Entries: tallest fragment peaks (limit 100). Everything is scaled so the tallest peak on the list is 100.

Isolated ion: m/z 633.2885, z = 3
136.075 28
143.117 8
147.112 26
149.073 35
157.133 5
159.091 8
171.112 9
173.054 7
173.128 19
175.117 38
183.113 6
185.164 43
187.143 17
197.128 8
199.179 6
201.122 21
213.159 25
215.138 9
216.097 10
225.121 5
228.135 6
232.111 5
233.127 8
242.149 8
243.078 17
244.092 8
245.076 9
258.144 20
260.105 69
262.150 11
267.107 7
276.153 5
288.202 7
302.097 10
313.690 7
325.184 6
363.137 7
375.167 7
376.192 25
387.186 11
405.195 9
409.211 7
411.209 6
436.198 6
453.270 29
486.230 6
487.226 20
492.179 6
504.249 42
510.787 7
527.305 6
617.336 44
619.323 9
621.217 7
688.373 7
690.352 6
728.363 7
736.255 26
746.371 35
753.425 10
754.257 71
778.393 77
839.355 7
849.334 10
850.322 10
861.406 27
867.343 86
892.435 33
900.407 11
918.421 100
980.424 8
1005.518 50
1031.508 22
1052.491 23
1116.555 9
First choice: EHNEEDIIGDELQNSR, secure
PTMs: none; Elemental formula: C76H120N24O33; Calculated monoisotopic mass: 1896.8450 Da; Precursor error: -0.7 ppm; Matched intensity: 48%; Bond coverage: 11 of 15; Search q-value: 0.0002; Protein match: Rho-GTPase-activating protein RGD3 (RGD3, P38870); Neutral mass: 1896.844 Da; Stretches of unproven order: E1-H2, N3-D6
Peak annotations: 918.421 -> y8; 867.343 -> b7; 754.257 -> b6; 617.336 -> y5; 504.249 -> y4; 175.117 -> y1; 746.371 -> y6; 861.406 -> y7; 736.255 -> b6-H2O; 376.192 -> y3; 1031.508 -> y9; 487.226 -> y4-NH3; 262.150 -> y2; 900.407 -> y8-H2O; 850.322 -> b7-NH3; 216.097 -> internal NE-CO; 302.097 -> internal GDE; 849.334 -> b7-H2O; 171.112 -> internal IG; 245.076 -> internal ED; 980.424 -> b8; 244.092 -> internal NE; 242.149 -> internal LQ; 143.117 -> internal IG-CO; 728.363 -> y6-H2O; 267.107 -> b2; 173.054 -> internal GD; 621.217 -> b5-H2O; 363.137 -> b3-H2O; 492.179 -> b4-H2O

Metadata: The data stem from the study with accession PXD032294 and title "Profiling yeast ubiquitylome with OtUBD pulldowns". The biological material was derived from Saccharomyces cerevisiae. Sample details: material: whole cell lysate, affinity pulldown eluate; medium: YPD; time: mid-exponential phase. Digested with trypsin. The mass spectrometer was Q Exactive.